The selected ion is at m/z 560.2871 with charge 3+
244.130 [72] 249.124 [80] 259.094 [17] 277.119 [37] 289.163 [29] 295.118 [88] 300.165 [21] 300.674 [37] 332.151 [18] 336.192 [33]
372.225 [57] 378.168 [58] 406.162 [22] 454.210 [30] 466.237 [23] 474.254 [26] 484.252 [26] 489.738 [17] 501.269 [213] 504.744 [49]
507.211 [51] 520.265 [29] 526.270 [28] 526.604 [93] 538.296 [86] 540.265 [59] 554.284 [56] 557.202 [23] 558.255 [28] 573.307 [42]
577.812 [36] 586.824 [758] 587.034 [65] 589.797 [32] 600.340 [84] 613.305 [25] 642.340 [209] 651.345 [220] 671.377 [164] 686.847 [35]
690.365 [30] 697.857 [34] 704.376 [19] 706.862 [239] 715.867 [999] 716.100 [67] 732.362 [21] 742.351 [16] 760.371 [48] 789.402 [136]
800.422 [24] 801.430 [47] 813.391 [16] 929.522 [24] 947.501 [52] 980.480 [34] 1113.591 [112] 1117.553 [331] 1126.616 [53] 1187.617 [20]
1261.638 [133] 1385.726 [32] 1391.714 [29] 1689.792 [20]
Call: TFEEPKFEAVEKPQ 99%
PTMs: none; Precursor mass error: +8.6 ppm; Share of listed intensity explained: 73%; Bonds covered: 12 of 13; Protein match: ATP synthase peripheral stalk subunit F6, mitochondrial (Cadr_000001018, A0A5N4EK76); Taxon: Camelus dromedarius
Peak labels:
| m/z | ion |
|---|---|
| 244.130 | y2 |
| 372.225 | y3 |
| 501.269 | y4 |
| 600.340 | y5 |
| 300.674 | y5++ |
| 671.377 | y6 |
| 336.192 | y6++ |
| 800.422 | y7 |
| 947.501 | y8 |
| 474.254 | y8++ |
| 538.296 | y9++ |
| 586.824 | y10++ |
| 651.345 | y11++ |
| 715.867 | y12++ |
| 789.402 | y13++ |
| 526.604 | y13+++ |
| 249.124 | b2 |
| 378.168 | b3 |
| 507.211 | b4 |
| 732.362 | b6 |
| 504.744 | b8++ |
| 540.265 | b9++ |
| 589.797 | b10++ |
| 577.812 | y10-H2O++ |
| 642.340 | y11-H2O++ |
| 706.862 | y12-H2O++ |
| 704.376 | a6 |
| 554.284 | precursor-H2O+++ |
| 259.094 | internal-EE |
| 277.119 | internal-FE |
| 406.162 | internal-FEE |
| 573.307 | internal-PKFEA |

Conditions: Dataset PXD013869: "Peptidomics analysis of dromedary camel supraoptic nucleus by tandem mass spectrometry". The sample is from Camelus dromedarius. Sample details: run type: fraction series; material: supraoptic nucleus; setting: summer; extract: aqueous 2,5-dihydroxybenzoic acid extract, C18 HPLC fraction. No protease digestion was performed before the peptides were measured. Spectra from impact HD.